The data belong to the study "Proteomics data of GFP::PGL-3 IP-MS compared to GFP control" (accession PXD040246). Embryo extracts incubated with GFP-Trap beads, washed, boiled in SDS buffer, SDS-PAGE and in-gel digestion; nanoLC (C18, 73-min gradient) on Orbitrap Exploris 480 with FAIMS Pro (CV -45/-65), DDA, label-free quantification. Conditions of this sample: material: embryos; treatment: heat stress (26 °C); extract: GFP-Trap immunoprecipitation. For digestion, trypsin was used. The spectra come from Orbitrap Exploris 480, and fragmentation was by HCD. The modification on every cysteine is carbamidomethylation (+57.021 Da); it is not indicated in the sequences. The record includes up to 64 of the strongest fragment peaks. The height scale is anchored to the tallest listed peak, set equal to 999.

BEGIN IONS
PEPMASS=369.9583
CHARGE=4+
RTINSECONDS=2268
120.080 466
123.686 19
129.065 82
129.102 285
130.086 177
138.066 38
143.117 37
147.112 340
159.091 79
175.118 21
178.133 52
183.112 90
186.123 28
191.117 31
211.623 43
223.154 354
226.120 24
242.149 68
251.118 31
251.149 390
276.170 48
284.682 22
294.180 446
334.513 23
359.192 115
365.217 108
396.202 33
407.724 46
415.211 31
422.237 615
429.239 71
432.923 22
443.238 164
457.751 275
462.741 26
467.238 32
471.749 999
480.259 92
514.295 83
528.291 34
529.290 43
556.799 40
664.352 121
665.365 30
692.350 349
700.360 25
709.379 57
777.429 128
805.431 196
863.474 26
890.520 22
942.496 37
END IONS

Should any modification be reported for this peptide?
Modifications to report: none.

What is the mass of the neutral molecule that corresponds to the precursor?
Result 1475.804 Da; calc: (m/z − 1.00728) × 4.

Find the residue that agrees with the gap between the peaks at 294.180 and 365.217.
The gap comes to 71.037. The residue that fits is alanine (A), residue mass 71.037.

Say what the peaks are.
y1 +K at 147.112, y2 +F at 294.180, y3 +A at 365.217, y3²⁺ at 183.112, y4 +G at 422.237, y4²⁺ at 211.623, b2 +HL at 251.149, b5²⁺ +YFR at 359.192, b6²⁺ +P at 407.724, b7²⁺ +A at 443.238, b8 +G at 942.496, b8²⁺ at 471.749, b9²⁺ +I at 528.291, b10²⁺ +G at 556.799, y1-H2O at 129.102, y1-NH3 at 130.086, y2-H2O at 276.170, b3-H2O at 396.202, b5-NH3 at 700.360, b8-H2O²⁺ at 462.741, a2 at 223.154, internal AG at 129.065, internal PAG at 226.120, internal AGI at 242.149, internal YFR at 467.238, F immonium at 120.080

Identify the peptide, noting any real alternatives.
HLYFRPAGIGAFK 99%

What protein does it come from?
Small ribosomal subunit protein eS19 (rps-19, O18650), residues 64 to 76.

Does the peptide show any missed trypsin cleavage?
Missed cleavages: none.

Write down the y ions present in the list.
y1, y2, y3 and y4.

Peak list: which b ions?
b2, b5, b6, b7, b8, b9 and b10.